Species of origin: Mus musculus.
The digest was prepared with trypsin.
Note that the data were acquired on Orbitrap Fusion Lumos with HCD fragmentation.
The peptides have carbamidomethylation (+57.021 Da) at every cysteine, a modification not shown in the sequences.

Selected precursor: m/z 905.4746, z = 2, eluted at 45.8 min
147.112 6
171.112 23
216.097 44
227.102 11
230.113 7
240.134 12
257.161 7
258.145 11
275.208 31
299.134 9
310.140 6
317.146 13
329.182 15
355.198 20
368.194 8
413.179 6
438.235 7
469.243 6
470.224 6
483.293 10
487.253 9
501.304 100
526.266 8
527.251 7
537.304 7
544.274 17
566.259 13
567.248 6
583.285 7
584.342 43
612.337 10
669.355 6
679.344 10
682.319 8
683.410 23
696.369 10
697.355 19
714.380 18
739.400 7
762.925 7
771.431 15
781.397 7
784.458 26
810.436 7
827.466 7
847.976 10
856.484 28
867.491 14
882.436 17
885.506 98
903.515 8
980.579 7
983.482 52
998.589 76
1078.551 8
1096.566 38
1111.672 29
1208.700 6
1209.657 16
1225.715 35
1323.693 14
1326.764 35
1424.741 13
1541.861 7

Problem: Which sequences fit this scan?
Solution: GISQTNLITTVT(ph)PEKK - confident

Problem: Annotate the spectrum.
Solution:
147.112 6 y1
171.112 23 b2
216.097 44 internal SQ
227.102 11 internal PE
230.113 7 internal QT
240.134 12 b3-H2O
257.161 7 none
258.145 11 b3
275.208 31 y2
299.134 9 internal SQT-H2O
310.140 6 none
317.146 13 internal SQT
329.182 15 internal ISQ
355.198 20 internal PEK
368.194 8 b4-H2O
413.179 6 none
438.235 7 none
469.243 6 b5-H2O
470.224 6 b5-NH3
483.293 10 y4-H2O
487.253 9 b5
501.304 100 y4
526.266 8 none
527.251 7 none
537.304 7 none
544.274 17 none
566.259 13 none
567.248 6 none
583.285 7 b6-H2O
584.342 43 y5-H3PO4
612.337 10 none
669.355 6 none
679.344 10 none
682.319 8 y5
683.410 23 y6-H3PO4
696.369 10 b7-H2O
697.355 19 b7-NH3
714.380 18 b7
739.400 7 none
762.925 7 none
771.431 15 y14-H3PO4²⁺
781.397 7 none
784.458 26 y7-H3PO4
810.436 7 b8-NH3
827.466 7 b8
847.976 10 none
856.484 28 precursor-H3PO4²⁺
867.491 14 none
882.436 17 y7
885.506 98 y8-H3PO4
903.515 8 none
980.579 7 none
983.482 52 y8
998.589 76 y9-H3PO4
1078.551 8 y9-H2O
1096.566 38 y9
1111.672 29 y10-H3PO4
1208.700 6 none
1209.657 16 y10
1225.715 35 y11-H3PO4
1323.693 14 y11
1326.764 35 y12-H3PO4
1424.741 13 y12
1541.861 7 y14-H3PO4